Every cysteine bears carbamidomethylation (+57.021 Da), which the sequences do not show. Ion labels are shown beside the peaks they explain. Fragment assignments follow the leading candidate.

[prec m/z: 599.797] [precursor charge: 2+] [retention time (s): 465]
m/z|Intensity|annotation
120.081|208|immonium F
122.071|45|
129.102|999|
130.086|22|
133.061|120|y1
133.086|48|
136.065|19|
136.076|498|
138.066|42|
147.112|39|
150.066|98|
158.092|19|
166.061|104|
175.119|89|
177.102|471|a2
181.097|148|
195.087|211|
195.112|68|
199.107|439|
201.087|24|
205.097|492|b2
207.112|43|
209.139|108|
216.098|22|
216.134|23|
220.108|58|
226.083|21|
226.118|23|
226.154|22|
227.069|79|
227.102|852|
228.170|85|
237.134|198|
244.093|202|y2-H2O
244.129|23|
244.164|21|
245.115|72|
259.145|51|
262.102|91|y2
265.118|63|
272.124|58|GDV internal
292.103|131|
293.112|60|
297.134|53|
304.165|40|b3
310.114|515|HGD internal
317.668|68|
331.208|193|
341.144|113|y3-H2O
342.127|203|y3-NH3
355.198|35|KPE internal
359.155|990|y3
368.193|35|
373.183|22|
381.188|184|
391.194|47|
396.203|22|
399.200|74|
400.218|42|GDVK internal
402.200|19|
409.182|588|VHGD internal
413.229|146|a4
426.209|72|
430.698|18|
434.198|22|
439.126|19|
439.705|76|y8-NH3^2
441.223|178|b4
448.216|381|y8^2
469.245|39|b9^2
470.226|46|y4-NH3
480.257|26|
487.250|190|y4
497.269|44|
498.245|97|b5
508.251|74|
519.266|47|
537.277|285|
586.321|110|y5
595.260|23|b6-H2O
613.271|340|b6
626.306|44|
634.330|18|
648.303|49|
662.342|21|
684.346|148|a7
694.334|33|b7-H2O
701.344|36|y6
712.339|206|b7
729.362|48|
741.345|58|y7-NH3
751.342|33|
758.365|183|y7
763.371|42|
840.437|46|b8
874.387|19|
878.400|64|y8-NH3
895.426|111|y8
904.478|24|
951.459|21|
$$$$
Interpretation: GFVHGDVKPEN
How sure: firm, 99%
Modifications: none | Formula: C53H79N15O17 | Cleavages seen: 9 of 10 | Peptide ends: one end was not made by the enzyme | Order not shown by the fragments: G1-F2

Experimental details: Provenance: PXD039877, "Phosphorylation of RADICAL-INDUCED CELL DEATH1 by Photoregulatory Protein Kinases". The biological source of the sample is Arabidopsis thaliana. In vitro kinase assay with GST-RCD1 and GST-PPKs; SDS-PAGE, in-gel trypsin digestion, TiO2 phosphopeptide enrichment. Experimental condition: material: recombinant GST-RCD1 protein; treatment: in vitro kinase assay with GST-PPK2; extract: TiO2 phosphopeptide enrichment. Enzyme used for proteolysis: trypsin. Spectra were recorded on Q Exactive HF using HCD fragmentation.